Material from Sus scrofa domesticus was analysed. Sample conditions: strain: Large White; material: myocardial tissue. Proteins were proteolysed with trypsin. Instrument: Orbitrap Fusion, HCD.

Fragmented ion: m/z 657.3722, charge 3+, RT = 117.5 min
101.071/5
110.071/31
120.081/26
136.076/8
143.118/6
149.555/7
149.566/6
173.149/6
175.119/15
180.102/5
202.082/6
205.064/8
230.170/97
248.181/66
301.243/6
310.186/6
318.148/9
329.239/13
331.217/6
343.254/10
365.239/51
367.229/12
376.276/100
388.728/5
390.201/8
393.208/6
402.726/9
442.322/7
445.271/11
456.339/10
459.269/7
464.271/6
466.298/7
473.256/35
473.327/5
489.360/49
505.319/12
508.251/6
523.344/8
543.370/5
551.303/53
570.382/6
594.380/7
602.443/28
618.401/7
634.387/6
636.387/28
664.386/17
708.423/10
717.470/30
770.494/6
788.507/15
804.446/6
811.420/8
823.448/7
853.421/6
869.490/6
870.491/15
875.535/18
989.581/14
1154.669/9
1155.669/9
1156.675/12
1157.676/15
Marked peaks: y(1) at 376.276; y(2) at 489.360; y(3) at 602.443; y(4) at 717.470; y(5) at 788.507; y(6) at 875.535; y(7) at 989.581; b(3) at 551.303; b(4) at 664.386; b(5) at 811.420; y(5)-H2O at 770.494; b(6)-CH4SO at 804.446; a(4) at 636.387; internal LM(+15.99)G at 318.148; imm. Y at 136.076; whole tag at 230.170
Leading candidate: (+229.16)-SAYLM(+15.99)GLNSADLLK(+229.16)
Confidence: confident
Alternatives: none
PTMs: a TMT 6/10/11-plex tag on the N-terminus, oxidation on M5 and a TMT 6/10/11-plex tag on K14 | Chemical formula: C82[13C]8H150N18[15N]2O26S | Error: -0.6 ppm | Cleavages seen: 10 of 13 | Precursor neutral mass: 1969.095 Da | Order taken from the database: S1-Y3, G6-L7